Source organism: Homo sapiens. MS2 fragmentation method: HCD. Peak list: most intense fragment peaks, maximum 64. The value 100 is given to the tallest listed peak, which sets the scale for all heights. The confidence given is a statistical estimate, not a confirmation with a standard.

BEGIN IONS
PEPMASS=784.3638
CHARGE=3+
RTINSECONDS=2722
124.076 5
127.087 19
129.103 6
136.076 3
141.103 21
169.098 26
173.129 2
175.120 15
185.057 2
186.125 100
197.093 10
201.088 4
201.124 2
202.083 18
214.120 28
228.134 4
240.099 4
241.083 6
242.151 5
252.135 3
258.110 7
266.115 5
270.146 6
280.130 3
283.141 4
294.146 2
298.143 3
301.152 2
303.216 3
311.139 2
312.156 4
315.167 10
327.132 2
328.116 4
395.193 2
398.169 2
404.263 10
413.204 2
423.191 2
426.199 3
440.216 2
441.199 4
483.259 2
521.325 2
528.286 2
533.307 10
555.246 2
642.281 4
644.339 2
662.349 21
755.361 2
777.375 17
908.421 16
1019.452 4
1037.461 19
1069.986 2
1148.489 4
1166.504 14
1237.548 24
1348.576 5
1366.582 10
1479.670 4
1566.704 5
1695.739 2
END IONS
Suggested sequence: NVSNLQESLEAEEMDEETKR (0.99)
Theoretical neutral mass: 2350.0594 Da | Precursor error: +4.3 ppm | Bond coverage: 16 of 19 | Protein match: Zinc finger FYVE domain-containing protein 1 (ZFYVE1, Q9HBF4) | Order taken from the database: N1-V2, N4-Q6
Fragment matches: 186.125 is a2 | 214.120 is b2 | 1237.548 is y10 | 662.349 is y5 | 1037.461 is y8 | 202.083 is SN internal | 777.375 is y6 | 908.421 is y7 | 175.120 is y1 | 1166.504 is y9 | 1366.582 is y11 | 315.167 is SNL internal | 404.263 is y3 | 197.093 is b2-NH3 | 533.307 is y4 | 258.110 is QE internal | 1348.576 is y11-H2O | 242.151 is LQ internal | 1566.704 is y13 | 1148.489 is y9-H2O | 228.134 is NL internal | 201.088 is EA internal | 283.141 is b3-H2O | 1479.670 is y12 | 240.099 is QE-H2O internal | 1019.452 is y8-H2O | 303.216 is y2 | 201.124 is SL internal | 173.129 is SL-CO internal | 1695.739 is y14 | 398.169 is b4-NH3 | 301.152 is b3 | 644.339 is y5-H2O